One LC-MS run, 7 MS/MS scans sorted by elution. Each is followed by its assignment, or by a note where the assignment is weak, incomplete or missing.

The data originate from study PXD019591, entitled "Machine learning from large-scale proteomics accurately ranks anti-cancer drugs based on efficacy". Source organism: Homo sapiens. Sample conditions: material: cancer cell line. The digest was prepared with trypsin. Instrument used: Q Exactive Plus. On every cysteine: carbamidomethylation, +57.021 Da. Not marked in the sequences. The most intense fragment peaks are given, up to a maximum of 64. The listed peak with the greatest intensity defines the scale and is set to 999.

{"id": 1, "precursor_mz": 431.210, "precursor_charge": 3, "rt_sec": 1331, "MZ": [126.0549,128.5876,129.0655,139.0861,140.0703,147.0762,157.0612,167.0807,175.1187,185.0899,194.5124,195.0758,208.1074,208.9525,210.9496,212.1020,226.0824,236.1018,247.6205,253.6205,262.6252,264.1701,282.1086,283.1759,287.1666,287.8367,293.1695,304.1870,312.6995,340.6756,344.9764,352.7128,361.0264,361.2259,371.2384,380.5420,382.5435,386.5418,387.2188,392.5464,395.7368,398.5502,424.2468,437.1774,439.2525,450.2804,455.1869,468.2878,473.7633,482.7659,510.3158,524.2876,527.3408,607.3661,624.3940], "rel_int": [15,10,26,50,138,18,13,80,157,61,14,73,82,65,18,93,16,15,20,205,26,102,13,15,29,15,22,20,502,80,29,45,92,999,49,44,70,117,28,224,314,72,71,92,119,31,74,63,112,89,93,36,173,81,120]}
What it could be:
1. QTSSS[+79.9663]PPPVRR | 0.98
Cleavages seen: 4 of 10
Order taken from the database: Q1-S5, P8-R10
Annotated peaks: y1 at 175.1187, y4 at 527.3408, y4^2+ at 264.1701, y5 at 624.3940, y5^2+ at 312.6995, y6^2+ at 361.2259, y4-17 at 510.3158, y5-17 at 607.3661, y5-17^2+ at 304.1870, y6-17^2+ at 352.7128, y7-98^2+ at 395.7368, y8-98^2+ at 439.2525, y9-98^2+ at 482.7659, b2-18 at 212.1020, p-98^3+ at 398.5502, PPVR internal at 450.2804

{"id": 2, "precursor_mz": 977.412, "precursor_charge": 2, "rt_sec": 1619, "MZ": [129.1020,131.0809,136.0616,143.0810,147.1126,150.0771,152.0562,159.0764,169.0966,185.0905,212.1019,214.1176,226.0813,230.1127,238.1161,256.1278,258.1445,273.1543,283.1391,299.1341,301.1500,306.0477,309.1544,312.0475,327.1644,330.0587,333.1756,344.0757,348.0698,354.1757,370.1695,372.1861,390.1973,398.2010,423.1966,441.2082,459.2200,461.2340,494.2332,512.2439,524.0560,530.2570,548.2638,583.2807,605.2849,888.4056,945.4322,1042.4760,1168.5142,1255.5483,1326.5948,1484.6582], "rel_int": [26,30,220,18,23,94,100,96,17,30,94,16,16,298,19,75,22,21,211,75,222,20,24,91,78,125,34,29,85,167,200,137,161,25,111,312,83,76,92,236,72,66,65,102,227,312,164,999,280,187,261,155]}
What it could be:
1. SAAAASAASGS[+79.9663]PGPGEGSAGGEK | 0.90
2. SAAAASAAS[+79.9663]GSPGPGEGSAGGEK | 0.10
The peaks do not settle the modification site.
Cleavages seen: 15 of 22
Order taken from the database: S1-A2, A8-S11, P14-E16, G21-E22
Annotated peaks, taking the likeliest candidate: y1 at 147.1126, y3 at 333.1756, y4 at 390.1973, y5 at 461.2340, y6 at 548.2638, y7 at 605.2849, y10 at 888.4056, y11 at 945.4322, y12 at 1042.4760, b2 at 159.0764, b3 at 230.1127, b4 at 301.1500, b5 at 372.1861, b6 at 459.2200, b7 at 530.2570, y1-18 at 129.1020, y2-18 at 258.1445, y14-98 at 1168.5142, y15-98 at 1255.5483, y16-98 at 1326.5948, y18-98 at 1484.6582, b3-18 at 212.1019, b4-18 at 283.1391, b5-18 at 354.1757, b6-18 at 441.2082, b7-18 at 512.2439, b8-18 at 583.2807, a2 at 131.0809, a4 at 273.1543, AA internal at 143.0810, AAA internal at 214.1176, PGPG internal at 309.1544

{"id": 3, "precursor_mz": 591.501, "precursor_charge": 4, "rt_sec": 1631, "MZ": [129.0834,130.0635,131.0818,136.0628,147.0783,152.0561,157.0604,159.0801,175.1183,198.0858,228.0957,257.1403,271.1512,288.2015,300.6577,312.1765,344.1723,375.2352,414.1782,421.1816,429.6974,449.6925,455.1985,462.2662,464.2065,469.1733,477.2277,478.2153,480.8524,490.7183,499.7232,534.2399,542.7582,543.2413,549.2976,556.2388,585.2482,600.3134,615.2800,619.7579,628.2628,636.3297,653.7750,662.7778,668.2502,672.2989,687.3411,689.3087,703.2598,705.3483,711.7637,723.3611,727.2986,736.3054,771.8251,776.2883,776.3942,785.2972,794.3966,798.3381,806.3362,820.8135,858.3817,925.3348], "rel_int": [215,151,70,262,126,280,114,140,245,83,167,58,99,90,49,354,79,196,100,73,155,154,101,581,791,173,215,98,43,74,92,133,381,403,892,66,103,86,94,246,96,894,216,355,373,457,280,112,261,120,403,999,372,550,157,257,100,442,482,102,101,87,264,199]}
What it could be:
1. NRHSPDHPGMGS[+79.9663]SQ[+0.9840]ASSSSSLR | 0.65
2. N[+0.9840]RHSPDHPGMGS[+79.9663]SQASSSSSLR | 0.25
Annotated peaks, taking the likeliest candidate: y1 at 175.1183, y2 at 288.2015, y3 at 375.2352, y4 at 462.2662, y5 at 549.2976, y6 at 636.3297, y7 at 723.3611, y8 at 794.3966, b2 at 271.1512, b13^3+ at 480.8524, b14^2+ at 785.2972, b15^2+ at 820.8135, y7-18 at 705.3483, y8-18 at 776.3942, y14-17^2+ at 703.2598, b4-18 at 477.2277, b4-17 at 478.2153, b6-18 at 689.3087, b7-17^2+ at 414.1782, b10-18^2+ at 556.2388, b11-17^2+ at 585.2482, b12-18^2+ at 668.2502, b13-18^2+ at 711.7637, b14-98^2+ at 736.3054, b14-18^2+ at 776.2883, b15-98^2+ at 771.8251

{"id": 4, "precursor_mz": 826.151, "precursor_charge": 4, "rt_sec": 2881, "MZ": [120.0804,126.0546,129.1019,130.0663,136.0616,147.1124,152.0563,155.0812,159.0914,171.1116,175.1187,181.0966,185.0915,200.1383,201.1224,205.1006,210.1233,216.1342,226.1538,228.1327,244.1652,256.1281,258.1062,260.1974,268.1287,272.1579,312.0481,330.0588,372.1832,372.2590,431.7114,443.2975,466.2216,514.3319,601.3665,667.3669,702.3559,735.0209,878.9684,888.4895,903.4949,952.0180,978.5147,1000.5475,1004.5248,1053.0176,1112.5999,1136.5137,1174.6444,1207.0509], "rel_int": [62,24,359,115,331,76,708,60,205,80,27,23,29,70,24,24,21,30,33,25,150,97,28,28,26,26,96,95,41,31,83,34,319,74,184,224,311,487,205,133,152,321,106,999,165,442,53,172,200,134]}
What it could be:
1. SKSS[+79.9663]PTSPTSCTPPPRPPVLEEWTSAAKPK at M+1 | 0.40
2. SKSSPTS[+79.9663]PTSCTPPPRPPVLEEWTSAAKPK at M+1 | 0.20
3. SKS[+79.9663]SPTSPTSCTPPPRPPVLEEWTSAAKPK at M+1 | 0.15
The peaks do not settle the modification site.
Annotated peaks, taking the likeliest candidate: y1 at 147.1124, y2 at 244.1652, y3 at 372.2590, y4 at 443.2975, y5 at 514.3319, y6 at 601.3665, y8 at 888.4895, y16^2+ at 903.4949, y17^2+ at 952.0180, y18^2+ at 1000.5475, y18^3+ at 667.3669, b2 at 216.1342, b22^2+ at 1207.0509, y1-18 at 129.1019, y2-18 at 226.1538, b4-98 at 372.1832, W immonium at 159.0914

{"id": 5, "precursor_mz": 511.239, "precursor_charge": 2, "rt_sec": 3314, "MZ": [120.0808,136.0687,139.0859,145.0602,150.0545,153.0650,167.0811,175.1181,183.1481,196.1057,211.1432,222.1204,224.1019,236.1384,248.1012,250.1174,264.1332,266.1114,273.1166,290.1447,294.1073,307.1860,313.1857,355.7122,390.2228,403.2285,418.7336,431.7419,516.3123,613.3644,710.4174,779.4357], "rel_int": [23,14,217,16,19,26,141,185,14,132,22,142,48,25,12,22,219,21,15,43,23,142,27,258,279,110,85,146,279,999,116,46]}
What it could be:
1. GSPS[+79.9663]PVELR | 0.90
Cleavages seen: 4 of 8
Order taken from the database: G1-S2, P3-S4, V6-L8
Annotated peaks: y1 at 175.1181, y4 at 516.3123, y5 at 613.3644, y5^2+ at 307.1860, b2 at 145.0602, y7-98 at 779.4357, y7-98^2+ at 390.2228, b3-18 at 224.1019

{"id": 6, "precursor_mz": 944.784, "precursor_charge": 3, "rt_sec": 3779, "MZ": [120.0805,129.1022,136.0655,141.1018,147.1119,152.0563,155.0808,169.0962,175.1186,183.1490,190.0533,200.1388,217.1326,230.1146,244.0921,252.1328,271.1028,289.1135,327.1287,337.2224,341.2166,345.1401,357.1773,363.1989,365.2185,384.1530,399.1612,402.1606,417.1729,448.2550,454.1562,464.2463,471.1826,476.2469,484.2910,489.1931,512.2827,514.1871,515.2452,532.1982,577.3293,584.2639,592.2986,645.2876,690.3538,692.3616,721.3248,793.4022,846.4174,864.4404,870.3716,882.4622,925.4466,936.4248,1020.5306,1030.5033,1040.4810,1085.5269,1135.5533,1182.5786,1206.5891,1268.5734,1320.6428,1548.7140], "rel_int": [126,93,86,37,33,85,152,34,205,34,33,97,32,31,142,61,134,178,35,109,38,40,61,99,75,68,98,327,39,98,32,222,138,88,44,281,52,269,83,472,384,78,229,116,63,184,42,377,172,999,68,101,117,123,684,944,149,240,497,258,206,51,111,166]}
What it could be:
1. [+43.0058]-SGTQDIQPGPLFNNNADGVATDITSTR | 0.85
Cleavages seen: 17 of 26
Order taken from the database: S1-T3, P8-F12, G18-V19, S25-T26
Annotated peaks: y1 at 175.1186, y3 at 363.1989, y4 at 464.2463, y5 at 577.3293, y6 at 692.3616, y7 at 793.4022, y8 at 864.4404, y10 at 1020.5306, y11 at 1135.5533, y12 at 1206.5891, y13 at 1320.6428, y15 at 1548.7140, y20^2+ at 1030.5033, b3 at 289.1135, b4 at 417.1729, b5 at 532.1982, b6 at 645.2876, y21-18^2+ at 1085.5269, b3-18 at 271.1028, b4-18 at 399.1612, b5-18 at 514.1871, PG internal at 155.0808, TQ internal at 230.1146, QD internal at 244.0921, PGP internal at 252.1328, TQD-18 internal at 327.1287, TQD internal at 345.1401, QDI internal at 357.1773, PGPL internal at 365.2185, GTQD internal at 402.1606, PGPLF internal at 512.2827, F immonium at 120.0805

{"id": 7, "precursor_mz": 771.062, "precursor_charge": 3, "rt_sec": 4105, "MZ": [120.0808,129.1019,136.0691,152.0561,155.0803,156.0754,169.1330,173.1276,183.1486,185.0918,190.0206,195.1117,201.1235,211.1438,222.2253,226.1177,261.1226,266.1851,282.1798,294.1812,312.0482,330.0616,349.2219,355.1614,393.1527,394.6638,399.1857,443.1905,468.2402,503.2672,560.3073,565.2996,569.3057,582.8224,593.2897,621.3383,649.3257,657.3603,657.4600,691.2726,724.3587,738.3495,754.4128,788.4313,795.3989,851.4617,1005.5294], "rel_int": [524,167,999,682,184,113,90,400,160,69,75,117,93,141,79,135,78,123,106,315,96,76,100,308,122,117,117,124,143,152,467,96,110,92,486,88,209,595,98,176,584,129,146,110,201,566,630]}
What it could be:
1. SIS[+79.9663]EIKPPNLFPLAPQEITH | 0.45
2. S[+79.9663]ISEIKPPNLFPLAPQEITH | 0.45
The peaks do not settle the modification site.
Annotated peaks, taking the likeliest candidate: y1 at 156.0754, y6 at 724.3587, y7 at 795.3989, y9 at 1005.5294, y9^2+ at 503.2672, y15^2+ at 851.4617, b2 at 201.1235, b6 at 738.3495, b4-98 at 399.1857, a2 at 173.1276, PLA internal at 282.1798, PQE internal at 355.1614, PQEI internal at 468.2402, PPNLF internal at 569.3057, F immonium at 120.0808